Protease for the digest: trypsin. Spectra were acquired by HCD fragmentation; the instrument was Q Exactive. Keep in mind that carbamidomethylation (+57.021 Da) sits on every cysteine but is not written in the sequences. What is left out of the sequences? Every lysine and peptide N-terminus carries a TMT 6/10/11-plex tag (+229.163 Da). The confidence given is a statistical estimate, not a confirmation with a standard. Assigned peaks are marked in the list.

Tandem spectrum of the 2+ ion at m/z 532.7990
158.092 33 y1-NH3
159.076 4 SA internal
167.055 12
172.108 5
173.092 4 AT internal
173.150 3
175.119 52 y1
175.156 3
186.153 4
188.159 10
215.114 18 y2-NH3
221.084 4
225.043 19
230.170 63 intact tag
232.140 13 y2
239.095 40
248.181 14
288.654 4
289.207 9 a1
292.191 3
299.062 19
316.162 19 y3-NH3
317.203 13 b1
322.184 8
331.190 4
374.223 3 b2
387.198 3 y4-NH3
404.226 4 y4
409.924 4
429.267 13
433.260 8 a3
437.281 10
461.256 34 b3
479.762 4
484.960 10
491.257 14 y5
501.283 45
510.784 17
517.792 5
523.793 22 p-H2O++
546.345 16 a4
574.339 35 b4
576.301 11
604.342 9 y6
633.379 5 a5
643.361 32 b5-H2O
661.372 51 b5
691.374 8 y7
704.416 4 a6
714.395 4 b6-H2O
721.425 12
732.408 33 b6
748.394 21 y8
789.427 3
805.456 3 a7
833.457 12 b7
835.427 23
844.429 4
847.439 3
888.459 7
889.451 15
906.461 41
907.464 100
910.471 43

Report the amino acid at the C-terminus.
R, that is, arginine.

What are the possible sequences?
* SGSLSATGR (0.99)

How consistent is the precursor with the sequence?
The m/z calculates to 532.7985, so the error is +0.9 ppm.

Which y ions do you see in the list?
y1, y2, y4, y5, y6, y7 and y8.

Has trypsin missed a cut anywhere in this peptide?
No, none.